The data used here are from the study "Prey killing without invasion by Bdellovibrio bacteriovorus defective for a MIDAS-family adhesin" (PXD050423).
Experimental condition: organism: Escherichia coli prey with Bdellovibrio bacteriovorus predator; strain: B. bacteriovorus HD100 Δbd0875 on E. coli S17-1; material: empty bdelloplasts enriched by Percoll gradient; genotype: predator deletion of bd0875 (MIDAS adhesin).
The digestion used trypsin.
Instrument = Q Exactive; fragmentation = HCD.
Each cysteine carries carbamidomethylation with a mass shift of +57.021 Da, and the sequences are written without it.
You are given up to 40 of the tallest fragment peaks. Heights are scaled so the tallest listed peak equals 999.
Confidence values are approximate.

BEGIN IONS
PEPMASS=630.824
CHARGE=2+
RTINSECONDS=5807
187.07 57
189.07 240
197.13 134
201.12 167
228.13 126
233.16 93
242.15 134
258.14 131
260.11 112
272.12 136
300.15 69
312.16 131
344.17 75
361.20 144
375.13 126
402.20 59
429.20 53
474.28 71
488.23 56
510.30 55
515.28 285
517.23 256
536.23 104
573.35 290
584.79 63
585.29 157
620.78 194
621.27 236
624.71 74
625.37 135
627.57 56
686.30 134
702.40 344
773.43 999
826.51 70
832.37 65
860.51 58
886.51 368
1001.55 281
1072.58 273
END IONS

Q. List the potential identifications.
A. GMADIAEVLWR
ID confidence: 0.99

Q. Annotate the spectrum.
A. 187.07: int(AD); 189.07: b2; 260.11: b3; 300.15: int(ADI); 344.17: y2-17; 361.20: y2; 375.13: b4; 429.20: int(DIAE); 474.28: y3; 573.35: y4; 702.40: y5; 773.43: y6; 886.51: y7; 1001.55: y8; 1072.58: y9

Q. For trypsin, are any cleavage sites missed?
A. Count: 0.

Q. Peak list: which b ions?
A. b2, b3 and b4.

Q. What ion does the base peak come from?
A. That peak, m/z 773.43, is y6: the last 6 residues (AEVLWR), charge 1+.

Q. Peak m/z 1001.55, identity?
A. m/z: 1001.55 | Ion: y8 | Description: the last 8 residues (DIAEVLWR), charge 1+